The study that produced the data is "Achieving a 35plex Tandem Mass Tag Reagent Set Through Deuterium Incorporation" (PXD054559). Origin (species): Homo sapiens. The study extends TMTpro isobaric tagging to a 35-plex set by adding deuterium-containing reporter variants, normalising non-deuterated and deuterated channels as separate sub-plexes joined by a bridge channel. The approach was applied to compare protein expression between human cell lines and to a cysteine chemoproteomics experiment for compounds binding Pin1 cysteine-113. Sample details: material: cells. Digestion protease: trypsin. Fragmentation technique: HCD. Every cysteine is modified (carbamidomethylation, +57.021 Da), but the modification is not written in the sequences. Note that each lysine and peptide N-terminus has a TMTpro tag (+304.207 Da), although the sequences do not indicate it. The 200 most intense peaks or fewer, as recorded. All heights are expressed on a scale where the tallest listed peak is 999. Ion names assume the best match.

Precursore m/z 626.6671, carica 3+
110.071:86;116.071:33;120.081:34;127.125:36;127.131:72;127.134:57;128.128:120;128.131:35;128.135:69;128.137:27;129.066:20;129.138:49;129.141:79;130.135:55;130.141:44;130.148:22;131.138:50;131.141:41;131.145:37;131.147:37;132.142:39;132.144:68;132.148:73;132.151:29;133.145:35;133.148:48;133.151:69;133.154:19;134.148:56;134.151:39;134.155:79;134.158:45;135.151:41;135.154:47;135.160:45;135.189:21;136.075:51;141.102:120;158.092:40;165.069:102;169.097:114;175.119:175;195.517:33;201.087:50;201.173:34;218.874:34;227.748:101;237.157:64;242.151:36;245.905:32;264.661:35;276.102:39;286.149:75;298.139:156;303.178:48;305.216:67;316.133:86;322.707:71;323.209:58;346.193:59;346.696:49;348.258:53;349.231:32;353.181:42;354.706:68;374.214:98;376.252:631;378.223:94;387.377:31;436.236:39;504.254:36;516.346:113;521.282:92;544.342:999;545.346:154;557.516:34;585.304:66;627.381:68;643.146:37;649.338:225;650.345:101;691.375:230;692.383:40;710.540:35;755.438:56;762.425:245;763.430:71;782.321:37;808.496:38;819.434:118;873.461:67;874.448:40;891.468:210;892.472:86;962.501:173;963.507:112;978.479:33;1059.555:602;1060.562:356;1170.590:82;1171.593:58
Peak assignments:
120.081 → F immonium
127.125 → tag reporter
127.131 → tag reporter
127.134 → tag reporter
128.128 → tag reporter
128.131 → tag reporter
128.135 → tag reporter
128.137 → tag reporter
129.138 → tag reporter
129.141 → tag reporter
130.135 → tag reporter
130.141 → tag reporter
130.148 → tag reporter
131.138 → tag reporter
131.141 → tag reporter
131.145 → tag reporter
131.147 → tag reporter
132.142 → tag reporter
132.144 → tag reporter
132.148 → tag reporter
132.151 → tag reporter
133.145 → tag reporter
133.148 → tag reporter
133.151 → tag reporter
133.154 → tag reporter
134.148 → tag reporter
134.151 → tag reporter
134.155 → tag reporter
134.158 → tag reporter
135.151 → tag reporter
135.154 → tag reporter
135.160 → tag reporter
141.102 → int(PA-28)
158.092 → y1-17
169.097 → int(PA)
175.119 → y1
201.087 → int(AE)
242.151 → int(IQ)
276.102 → int(M[Oxidation]Q)
286.149 → y2-17
298.139 → int(PAE)
303.178 → y2
305.216 → intact tag
316.133 → int(PAM[Oxidation])
348.258 → a1
374.214 → y3
376.252 → b1
504.254 → y4-17
516.346 → a3
521.282 → y4
544.342 → b3
545.346 → b3 13C
585.304 → y10-18^2
627.381 → b4-64
649.338 → y5
650.345 → y5 13C
691.375 → b4
692.383 → b4 13C
755.438 → b5-64
762.425 → y6
763.430 → y6 13C
819.434 → b5
873.461 → y7-18
874.448 → y7-17
891.468 → y7
892.472 → y7 13C
962.501 → y8
963.507 → y8 13C
1059.555 → y9
1060.562 → y9 13C
1170.590 → y10-17
1171.593 → y10-17 13C
Matches:
  APAM[Oxidation]QPAEIQFAQR [almost certain]
Precursor mass error: +0.2 ppm
Matched intensity: 85%
Cleavages seen: 12 of 13
Protein's organism: Homo sapiens
Precursor neutral mass: 1876.979 Da
Order not shown by the fragments: P2-A3